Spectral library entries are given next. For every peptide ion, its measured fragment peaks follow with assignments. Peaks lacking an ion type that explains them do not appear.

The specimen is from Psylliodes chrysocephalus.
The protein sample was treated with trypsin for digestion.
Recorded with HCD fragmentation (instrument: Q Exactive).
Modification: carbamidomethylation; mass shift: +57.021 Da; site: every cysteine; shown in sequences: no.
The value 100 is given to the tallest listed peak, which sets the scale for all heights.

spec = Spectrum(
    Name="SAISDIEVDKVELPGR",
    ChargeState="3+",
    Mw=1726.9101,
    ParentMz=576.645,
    mz=[131.0815, 159.0772, 175.1190, 316.1504, 329.1922, 442.2769, 571.3179, 627.8557, 685.3706, 728.8853, 785.4283, 913.5090],
    rel_int=[42, 26, 20, 19, 37, 14, 39, 21, 22, 100, 29, 22],
    label=["a2", "b2", "y1", "int(ISD)", "y3", "y4", "y5", "y11^2+", "y12^2+", "y13^2+", "y14^2+", "y8"]
)
Probability: 99%

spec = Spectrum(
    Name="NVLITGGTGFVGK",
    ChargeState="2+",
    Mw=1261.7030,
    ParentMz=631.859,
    mz=[120.0811, 129.1024, 147.1131, 186.1237, 199.1804, 204.1340, 213.1601, 214.1186, 219.1487, 227.1754, 247.1437, 299.2066, 303.2020, 327.2026, 507.2921, 665.3610, 722.3849, 823.4316, 936.5148, 1049.5950],
    rel_int=[15, 7, 7, 100, 13, 12, 5, 83, 9, 6, 6, 9, 10, 59, 5, 6, 23, 54, 34, 29],
    label=["imm. F", "y1-H2O", "y1", "a2", "int(LI-CO)", "y2", "int(VL)", "b2", "int(FV-CO)", "int(LI)", "int(FV)", "a3", "y3", "b3", "y5", "y7", "y8", "y9", "y10", "y11"]
)
Probability: 99%

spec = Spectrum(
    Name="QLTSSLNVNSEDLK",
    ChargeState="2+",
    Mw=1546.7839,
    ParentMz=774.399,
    mz=[129.1025, 130.0863, 147.1130, 214.1549, 224.1394, 225.1231, 242.1499, 260.1964, 325.1883, 326.1704, 343.1975, 375.2227, 413.2038, 504.2652, 591.2985, 688.3172, 705.3419, 765.3932, 804.4102, 826.4294, 901.4235, 918.4525, 1031.5366, 1118.5657, 1205.6007, 1270.5934, 1306.6461],
    rel_int=[12, 7, 16, 91, 21, 16, 45, 35, 13, 40, 19, 14, 7, 7, 20, 7, 47, 100, 30, 6, 6, 65, 34, 34, 38, 14, 73],
    label=["y1-H2O", "y1-NH3", "y1", "a2", "b2-H2O", "b2-NH3", "b2", "y2", "b3-H2O", "b3-NH3", "b3", "y3", "b4-NH3", "y4", "y5", "y6-NH3", "y6", "prec-H2O^2+", "y7", "b8-NH3", "y8-NH3", "y8", "y9", "y10", "y11", "b12-H2O", "y12"]
)
Probability: 99%

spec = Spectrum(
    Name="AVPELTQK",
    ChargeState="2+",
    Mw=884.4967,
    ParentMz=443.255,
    mz=[70.0657, 72.0814, 74.0606, 84.0449, 84.0813, 86.0969, 101.0713, 129.1024, 130.0862, 143.1178, 147.1131, 171.1129, 187.1440, 197.1277, 199.1081, 215.1391, 227.1026, 340.1852, 349.6932, 358.2026, 376.2185, 489.3056, 618.3505, 715.3956],
    rel_int=[23, 24, 5, 3, 18, 26, 5, 21, 5, 54, 11, 18, 5, 5, 8, 5, 9, 3, 3, 100, 4, 7, 7, 15],
    label=["imm. P", "imm. V", "imm. T", "imm. E-H2O", "imm. K-NH3", "imm. L/I", "imm. Q", "y1-H2O", "y1-NH3", "a2", "y1", "b2", "int(LT-CO)", "int(VP)", "int(PE-CO)", "int(LT)", "int(PE)", "int(PEL)", "y6-NH3^2+", "y6^2+", "y3", "y4", "y5", "y6"]
)
Probability: 99%

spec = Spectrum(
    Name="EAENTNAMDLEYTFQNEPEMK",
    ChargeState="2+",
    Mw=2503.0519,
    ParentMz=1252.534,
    mz=[216.0976, 244.0921, 278.1531, 330.1310, 504.2482, 527.2056, 545.2211, 615.2791, 633.2905, 642.2365, 712.2888, 713.2769, 730.3008, 747.3331, 858.3649, 875.3878, 976.3628, 1022.4620, 1123.5081, 1286.5704, 1415.6075, 1528.7006, 1643.7244, 1774.7672, 1959.8525],
    rel_int=[10, 8, 19, 7, 100, 19, 9, 9, 16, 9, 37, 29, 21, 31, 7, 23, 8, 35, 45, 53, 38, 23, 43, 41, 16],
    label=["int(NT)", "int(EN)", "y2", "b3", "y4", "b5-H2O", "b5", "y5-H2O", "y5", "b6-NH3", "b7-H2O", "b7-NH3", "b7", "y6", "y7-NH3", "y7", "b9", "y8", "y9", "y10", "y11", "y12", "y13", "y14", "y16"]
)
Probability: 99%

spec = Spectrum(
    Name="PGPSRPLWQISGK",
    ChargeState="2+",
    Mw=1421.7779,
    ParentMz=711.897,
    mz=[129.1023, 147.1128, 186.1233, 201.1233, 204.1342, 291.1660, 404.2516, 495.2670, 510.2751, 532.3077, 566.8176, 610.3348, 634.8588, 663.3691, 702.8981, 703.3879, 891.4799, 1019.5380, 1104.6315, 1132.6246, 1219.6658, 1276.6921],
    rel_int=[32, 27, 13, 18, 53, 100, 31, 25, 75, 13, 23, 23, 21, 30, 35, 60, 24, 43, 27, 39, 15, 13],
    label=["y1-H2O", "y1", "y2-H2O", "int(IS)", "y2", "y3", "y4", "b5", "b9^2+", "y5", "b10^2+", "b11^2+", "y11^2+", "y12^2+", "prec-H2O^2+", "prec-NH3^2+", "b8", "b9", "a10", "b10", "b11", "b12"]
)
Probability: 99%